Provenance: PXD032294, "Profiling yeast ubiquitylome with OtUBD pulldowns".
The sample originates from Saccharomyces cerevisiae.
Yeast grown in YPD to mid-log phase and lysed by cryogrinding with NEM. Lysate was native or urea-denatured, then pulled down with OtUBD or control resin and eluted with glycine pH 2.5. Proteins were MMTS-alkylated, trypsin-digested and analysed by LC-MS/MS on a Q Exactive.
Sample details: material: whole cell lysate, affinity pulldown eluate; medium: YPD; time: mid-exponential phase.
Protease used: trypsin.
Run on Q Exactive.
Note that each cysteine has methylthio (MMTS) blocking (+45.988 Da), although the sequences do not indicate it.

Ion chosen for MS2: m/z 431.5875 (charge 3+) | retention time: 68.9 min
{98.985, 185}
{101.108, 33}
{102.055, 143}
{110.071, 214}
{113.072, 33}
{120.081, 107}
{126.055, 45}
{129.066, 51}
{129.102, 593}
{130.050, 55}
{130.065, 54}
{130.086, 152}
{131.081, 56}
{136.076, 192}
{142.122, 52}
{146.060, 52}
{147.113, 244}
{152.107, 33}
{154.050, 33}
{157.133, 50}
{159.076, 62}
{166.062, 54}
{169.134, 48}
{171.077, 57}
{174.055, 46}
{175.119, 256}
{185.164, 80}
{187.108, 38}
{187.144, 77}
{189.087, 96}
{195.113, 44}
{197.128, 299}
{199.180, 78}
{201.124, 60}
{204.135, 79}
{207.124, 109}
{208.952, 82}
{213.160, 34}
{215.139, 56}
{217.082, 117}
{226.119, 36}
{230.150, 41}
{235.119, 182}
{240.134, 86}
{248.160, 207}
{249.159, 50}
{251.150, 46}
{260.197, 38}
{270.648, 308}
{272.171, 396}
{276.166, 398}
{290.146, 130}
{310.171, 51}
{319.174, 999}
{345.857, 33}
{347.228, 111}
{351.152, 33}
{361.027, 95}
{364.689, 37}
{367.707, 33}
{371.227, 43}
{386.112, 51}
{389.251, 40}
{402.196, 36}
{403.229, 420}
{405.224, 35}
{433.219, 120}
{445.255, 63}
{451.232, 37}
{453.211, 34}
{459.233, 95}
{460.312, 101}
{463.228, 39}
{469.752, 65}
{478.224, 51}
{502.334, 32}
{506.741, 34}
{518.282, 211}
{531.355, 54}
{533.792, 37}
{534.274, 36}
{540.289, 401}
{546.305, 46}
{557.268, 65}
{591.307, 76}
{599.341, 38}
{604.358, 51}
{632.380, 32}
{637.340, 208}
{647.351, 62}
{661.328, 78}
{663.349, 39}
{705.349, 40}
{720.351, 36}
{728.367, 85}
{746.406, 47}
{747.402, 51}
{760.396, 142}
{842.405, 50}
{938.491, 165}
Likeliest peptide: ILKEDYAIVTK
How sure: 0.90
Not ruled out: none found
Mods: none; Molecular formula: C60H101N13O18; Calculated monoisotopic mass: 1291.7388 Da; Intensity explained: 21%; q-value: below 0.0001; Organism: Saccharomyces cerevisiae
Fragment matches: 147.113 is y1; 248.160 is y2; 347.228 is y3; 460.312 is y4; 531.355 is y5; 405.224 is y7^2; 938.491 is y8; 533.792 is y9^2; 599.341 is b5; 129.102 is y1-H2O; 130.086 is y1-NH3; 230.150 is y2-H2O; 169.134 is b3-H2O^2; 199.180 is a2; 101.108 is immonium K; 102.055 is immonium E; 136.076 is immonium Y